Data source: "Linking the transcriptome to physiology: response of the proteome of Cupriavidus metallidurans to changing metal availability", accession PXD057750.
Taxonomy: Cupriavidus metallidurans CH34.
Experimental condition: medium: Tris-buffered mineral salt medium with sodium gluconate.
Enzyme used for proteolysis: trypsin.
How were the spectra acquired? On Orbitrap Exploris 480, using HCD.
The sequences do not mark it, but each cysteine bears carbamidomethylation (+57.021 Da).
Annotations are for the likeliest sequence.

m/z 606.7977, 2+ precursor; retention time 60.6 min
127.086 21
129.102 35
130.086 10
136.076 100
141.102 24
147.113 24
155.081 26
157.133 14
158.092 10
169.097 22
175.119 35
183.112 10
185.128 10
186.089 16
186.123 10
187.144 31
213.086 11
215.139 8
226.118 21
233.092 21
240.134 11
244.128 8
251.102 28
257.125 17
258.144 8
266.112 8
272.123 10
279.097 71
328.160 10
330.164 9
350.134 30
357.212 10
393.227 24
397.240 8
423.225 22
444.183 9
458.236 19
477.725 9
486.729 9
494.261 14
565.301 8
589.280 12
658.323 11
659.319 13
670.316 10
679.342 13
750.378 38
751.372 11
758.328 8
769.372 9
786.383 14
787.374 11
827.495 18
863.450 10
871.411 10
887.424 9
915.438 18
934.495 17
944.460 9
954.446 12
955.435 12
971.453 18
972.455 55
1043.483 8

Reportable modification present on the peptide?
No.

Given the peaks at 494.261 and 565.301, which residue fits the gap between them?
The spacing of 71.040 matches alanine (A), whose residue mass is 71.037.

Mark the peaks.
147.113 = y1 +K, 423.225 = y3 +FE, 494.261 = y4 +A, 565.301 = y5 +A, 679.342 = y6 +N, 750.378 = y7 +A, 934.495 = y9 +AL, 279.097 = b2 +YD, 350.134 = b3 +A, 129.102 = y1-H2O, 130.086 = y1-NH3, 258.144 = y2-H2O, 251.102 = a2, 257.125 = ANA internal, 328.160 = ANAA internal, 136.076 = imm. Y

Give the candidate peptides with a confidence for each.
YDALANAAFEK
Match confidence: 99%
Also possible: none

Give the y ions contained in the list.
y1, y3, y4, y5, y6, y7 and y9.

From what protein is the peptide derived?
DUF1254 domain-containing protein (Rmet_4999, Q1LDB5), residues 29 to 39.